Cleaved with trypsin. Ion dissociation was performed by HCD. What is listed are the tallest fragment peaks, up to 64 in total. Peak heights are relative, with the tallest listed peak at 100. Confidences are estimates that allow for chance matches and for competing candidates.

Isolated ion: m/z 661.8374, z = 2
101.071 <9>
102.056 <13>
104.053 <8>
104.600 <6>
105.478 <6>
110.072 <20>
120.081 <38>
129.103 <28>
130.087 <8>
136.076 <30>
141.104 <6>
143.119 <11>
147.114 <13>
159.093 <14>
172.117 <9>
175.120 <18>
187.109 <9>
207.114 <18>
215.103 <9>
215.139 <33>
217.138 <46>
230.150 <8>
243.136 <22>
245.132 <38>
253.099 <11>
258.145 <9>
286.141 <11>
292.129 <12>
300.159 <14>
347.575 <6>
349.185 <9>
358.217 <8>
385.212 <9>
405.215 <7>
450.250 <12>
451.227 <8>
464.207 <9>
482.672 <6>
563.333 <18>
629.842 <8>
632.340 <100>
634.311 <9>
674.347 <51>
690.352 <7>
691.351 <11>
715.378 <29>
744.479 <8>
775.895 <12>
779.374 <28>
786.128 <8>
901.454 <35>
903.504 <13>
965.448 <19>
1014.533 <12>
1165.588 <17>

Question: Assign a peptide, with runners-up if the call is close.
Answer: MLLWM[Oxidation]PSTTAR
How sure: secure, 99%

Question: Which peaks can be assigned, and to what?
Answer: {"y1 +R": 175.120, "y6": 632.340, "y7 +M[Oxidation]": 779.374, "y8 +W": 965.448, "b2 +ML": 245.132, "b3 +L": 358.217, "y7-CH4SO": 715.378, "y8-CH4SO": 901.454, "y9-CH4SO": 1014.533, "a2": 217.138, "internal PST": 286.141, "immonium M": 104.053, "immonium W": 159.093}

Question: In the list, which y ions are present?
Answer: y1, y6, y7 and y8.

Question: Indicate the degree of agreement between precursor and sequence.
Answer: The calculated m/z equals 661.8334; accordingly, the error equals +6.0 ppm.

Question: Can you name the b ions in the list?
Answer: b2 and b3.